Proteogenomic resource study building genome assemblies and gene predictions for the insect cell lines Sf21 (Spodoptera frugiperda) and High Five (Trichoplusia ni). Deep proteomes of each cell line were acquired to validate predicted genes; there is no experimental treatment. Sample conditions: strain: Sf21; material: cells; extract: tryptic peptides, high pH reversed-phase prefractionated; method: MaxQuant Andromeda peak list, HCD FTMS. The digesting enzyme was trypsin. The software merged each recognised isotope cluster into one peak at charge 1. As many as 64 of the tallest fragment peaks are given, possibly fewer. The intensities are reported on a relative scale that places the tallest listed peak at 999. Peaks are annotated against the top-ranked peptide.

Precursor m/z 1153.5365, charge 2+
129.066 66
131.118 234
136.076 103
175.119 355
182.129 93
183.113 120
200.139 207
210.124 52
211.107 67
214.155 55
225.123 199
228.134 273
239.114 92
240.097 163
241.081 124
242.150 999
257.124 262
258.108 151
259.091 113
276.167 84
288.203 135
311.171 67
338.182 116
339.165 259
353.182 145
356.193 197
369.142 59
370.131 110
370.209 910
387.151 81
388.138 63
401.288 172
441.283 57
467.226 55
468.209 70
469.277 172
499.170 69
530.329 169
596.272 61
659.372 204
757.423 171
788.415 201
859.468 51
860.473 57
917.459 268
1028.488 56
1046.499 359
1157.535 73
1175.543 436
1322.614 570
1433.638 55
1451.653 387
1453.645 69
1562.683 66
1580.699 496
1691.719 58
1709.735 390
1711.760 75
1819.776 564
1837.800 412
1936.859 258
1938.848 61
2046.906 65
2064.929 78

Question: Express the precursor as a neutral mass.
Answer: Result 2305.058 Da; calc: (m/z − 1.00728) × 2.

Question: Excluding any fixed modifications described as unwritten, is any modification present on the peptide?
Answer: No modifications to list.

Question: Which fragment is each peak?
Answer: 242.150: b2; 370.209: b3; 1322.614: y10; 1819.776: y14-H2O; 1580.699: y12; 1175.543: y9; 1837.800: y14; 1709.735: y13; 1451.653: y11; 1046.499: y8; 175.119: y1; 228.134: int QV; 917.459: y7; 257.124: int QQ; 1936.859: y15; 200.139: int QV-CO; 659.372: y5; 788.415: y6; 225.123: b2-NH3; 356.193: int QQV; 401.288: y3; 469.277: b4; 530.329: y4; 240.097: int QE-H2O; 258.108: int QE; 353.182: b3-NH3; 288.203: y2; 241.081: int EE-H2O; 259.091: int EE; 387.151: int QEE; 2064.929: y16; 1157.535: y9-H2O; 1562.683: y12-H2O; 2046.906: y16-H2O; 388.138: int EEE; 369.142: int QEE-H2O; 1691.719: y13-H2O; 441.283: a4; 1028.488: y8-H2O; 214.155: a2; 1433.638: y11-H2O

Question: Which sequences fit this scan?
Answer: IQQVQEEEFEEEEEEIIR
Probability: 0.99